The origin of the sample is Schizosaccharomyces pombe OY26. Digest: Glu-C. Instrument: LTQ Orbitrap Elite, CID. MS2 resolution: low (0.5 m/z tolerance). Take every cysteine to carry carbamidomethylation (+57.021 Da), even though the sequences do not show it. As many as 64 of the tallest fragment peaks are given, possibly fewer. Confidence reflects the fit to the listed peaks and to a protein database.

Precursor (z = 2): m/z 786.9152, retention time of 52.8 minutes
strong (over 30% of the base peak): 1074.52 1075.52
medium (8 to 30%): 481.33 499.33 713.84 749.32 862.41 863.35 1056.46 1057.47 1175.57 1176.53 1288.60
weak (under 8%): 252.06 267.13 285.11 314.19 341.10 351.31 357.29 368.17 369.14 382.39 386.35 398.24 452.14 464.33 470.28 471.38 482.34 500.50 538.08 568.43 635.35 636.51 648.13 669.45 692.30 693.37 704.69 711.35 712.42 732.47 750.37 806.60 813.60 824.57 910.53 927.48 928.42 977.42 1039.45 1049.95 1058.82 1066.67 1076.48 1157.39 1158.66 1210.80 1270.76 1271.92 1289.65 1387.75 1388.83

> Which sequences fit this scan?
{"GKVLTPDLGGKSGTNE": "99%"}

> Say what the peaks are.
267.13 b3-H2O
285.11 b3
398.24 b4
471.38 a5
481.33 b5-H2O
499.33 b5
500.50 b5 M+1
568.43 a6
635.35 y6
692.30 y7
711.35 b7
712.42 b7 M+1
713.84 b15^2+
749.32 y8
750.37 y8 M+1
806.60 b8-H2O
824.57 b8
862.41 y9
863.35 y9 M+1
910.53 a10
977.42 y10
1056.46 y11-H2O
1057.47 y11-NH3
1066.67 b11
1074.52 y11
1075.52 y11 M+1
1175.57 y12
1176.53 y12 M+1
1210.80 b13
1288.60 y13
1289.65 y13 M+1
1387.75 y14
1388.83 y14 M+1

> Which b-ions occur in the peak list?
b3, b4, b5, b7, b8, b11, b13 and b15.

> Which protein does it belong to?
Homoisocitrate dehydrogenase (lys12, O14104), residues 336 to 351.

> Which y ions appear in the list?
y6, y7, y8, y9, y10, y11, y12, y13 and y14.

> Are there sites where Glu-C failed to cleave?
No missed sites.